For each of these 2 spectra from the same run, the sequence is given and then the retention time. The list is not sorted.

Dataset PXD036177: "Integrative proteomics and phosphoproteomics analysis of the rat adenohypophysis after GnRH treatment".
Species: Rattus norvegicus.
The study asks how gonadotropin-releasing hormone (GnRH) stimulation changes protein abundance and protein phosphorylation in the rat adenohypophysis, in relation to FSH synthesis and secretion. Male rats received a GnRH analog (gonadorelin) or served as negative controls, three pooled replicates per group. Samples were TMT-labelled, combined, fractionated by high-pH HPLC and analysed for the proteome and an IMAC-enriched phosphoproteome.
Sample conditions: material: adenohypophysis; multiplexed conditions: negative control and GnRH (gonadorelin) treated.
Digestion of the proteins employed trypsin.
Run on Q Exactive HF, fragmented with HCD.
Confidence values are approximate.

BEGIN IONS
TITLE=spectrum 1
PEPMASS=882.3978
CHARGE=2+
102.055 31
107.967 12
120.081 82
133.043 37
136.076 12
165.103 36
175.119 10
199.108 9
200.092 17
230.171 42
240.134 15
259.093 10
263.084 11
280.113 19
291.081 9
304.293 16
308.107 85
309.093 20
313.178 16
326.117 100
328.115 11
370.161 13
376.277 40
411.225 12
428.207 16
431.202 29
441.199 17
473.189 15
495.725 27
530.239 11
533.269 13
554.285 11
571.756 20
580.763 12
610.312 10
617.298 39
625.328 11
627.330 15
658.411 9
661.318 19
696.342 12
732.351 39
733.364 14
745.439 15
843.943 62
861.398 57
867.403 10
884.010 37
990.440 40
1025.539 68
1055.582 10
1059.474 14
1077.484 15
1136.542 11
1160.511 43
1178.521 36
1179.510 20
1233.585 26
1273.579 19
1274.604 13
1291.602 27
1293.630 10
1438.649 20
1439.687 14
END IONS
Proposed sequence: [TMT6plex]-MEGNAEESTLFC[Carbamidomethyl]F (prob. 99%)
Peaks accounted for: y2 326.117 | y2-H2O 308.107 | imm(F) 120.081 | b6 861.398 | b9-H2O 1160.511 | tag ion 230.171 | b7 990.440 | b5 732.351 | imm(C(cam)) 133.043 | b9 1178.521 | imm(E) 102.055 | b10 1291.602 | b4 661.318 | y3 473.189
Retention time: 51.2 min

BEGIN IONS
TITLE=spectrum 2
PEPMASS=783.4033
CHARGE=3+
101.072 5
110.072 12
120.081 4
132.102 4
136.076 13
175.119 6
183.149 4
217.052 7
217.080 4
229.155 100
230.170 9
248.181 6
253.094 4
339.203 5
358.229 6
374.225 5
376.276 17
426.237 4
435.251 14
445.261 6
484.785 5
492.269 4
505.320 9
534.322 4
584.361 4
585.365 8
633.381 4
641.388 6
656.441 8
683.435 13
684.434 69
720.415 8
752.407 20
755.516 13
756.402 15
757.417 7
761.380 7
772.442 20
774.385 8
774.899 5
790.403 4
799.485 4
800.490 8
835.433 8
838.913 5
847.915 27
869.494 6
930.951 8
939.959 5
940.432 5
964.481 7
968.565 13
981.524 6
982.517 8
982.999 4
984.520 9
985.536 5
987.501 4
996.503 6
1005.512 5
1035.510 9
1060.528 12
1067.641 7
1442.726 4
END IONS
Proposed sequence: [TMT6plex]-QSPVDIDTGTAQHDPSLQPL (prob. 99%)
Peaks accounted for: y2 229.155 | b14++ 847.915 | imm(H) 110.072 | b18++ 1060.528 | b7 984.520 | tag ion 230.170 | b16-H2O++ 930.951 | b2 445.261 | b6 869.494 | b1 358.229 | b4 641.388 | b17++ 996.503 | b14-H2O++ 838.913 | b16++ 939.959 | imm(Q) 101.072 | y3-H2O 339.203 | b17-H2O++ 987.501 | b12 1442.726 | b13++ 790.403 | y1 132.102 | internal-PSLQ 426.237
Retention time: 42.8 min